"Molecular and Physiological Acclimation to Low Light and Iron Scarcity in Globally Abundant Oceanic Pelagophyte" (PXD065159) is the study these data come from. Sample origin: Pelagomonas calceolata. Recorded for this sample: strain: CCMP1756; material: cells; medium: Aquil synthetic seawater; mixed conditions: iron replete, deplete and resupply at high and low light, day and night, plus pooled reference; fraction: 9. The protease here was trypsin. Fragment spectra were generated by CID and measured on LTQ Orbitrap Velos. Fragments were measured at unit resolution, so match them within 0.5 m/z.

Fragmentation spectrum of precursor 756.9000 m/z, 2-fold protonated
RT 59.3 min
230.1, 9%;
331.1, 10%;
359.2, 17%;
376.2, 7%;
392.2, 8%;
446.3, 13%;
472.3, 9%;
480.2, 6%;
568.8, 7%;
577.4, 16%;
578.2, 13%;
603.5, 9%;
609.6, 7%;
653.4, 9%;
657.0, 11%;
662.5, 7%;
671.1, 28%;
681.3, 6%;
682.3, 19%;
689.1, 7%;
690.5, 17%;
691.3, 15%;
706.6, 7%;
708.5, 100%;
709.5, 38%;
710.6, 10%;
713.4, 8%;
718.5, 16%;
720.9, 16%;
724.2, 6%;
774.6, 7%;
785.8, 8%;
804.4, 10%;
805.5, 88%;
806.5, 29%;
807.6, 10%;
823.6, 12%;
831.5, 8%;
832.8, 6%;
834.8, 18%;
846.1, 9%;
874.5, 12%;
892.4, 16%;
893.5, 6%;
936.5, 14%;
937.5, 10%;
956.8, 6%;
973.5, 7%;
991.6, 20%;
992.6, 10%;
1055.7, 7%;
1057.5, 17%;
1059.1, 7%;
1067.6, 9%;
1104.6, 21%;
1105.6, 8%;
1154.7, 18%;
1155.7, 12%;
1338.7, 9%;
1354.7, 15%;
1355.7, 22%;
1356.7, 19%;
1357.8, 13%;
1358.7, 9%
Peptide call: [TMT6plex]-ESMLDSVIYAR
Confidence: 99%
Other candidates: none found
Modifications: a TMT 6/10/11-plex tag on the N-terminus
Cleavages seen: 9 of 10
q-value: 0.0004
Measured neutral mass: 1511.785 Da
Residues the ladder does not order: Y9-A10
Labelled peaks: 359.2 b1 | 392.2 y3-NH3 | 446.3 b2 | 568.8 y10-H2O^2 | 577.4 b3 | 603.5 y5-H2O | 662.5 a4 | 690.5 b4 | 708.5 y6 | 709.5 y6 13C | 805.5 b5 | 823.6 y7 | 874.5 b6-H2O | 892.4 b6 | 893.5 b6 13C | 936.5 y8 | 937.5 y8 13C | 973.5 b7-H2O | 991.6 b7 | 992.6 b7 13C | 1067.6 y9 | 1104.6 b8 | 1105.6 b8 13C | 1154.7 y10 | 1155.7 y10 13C | 1338.7 b10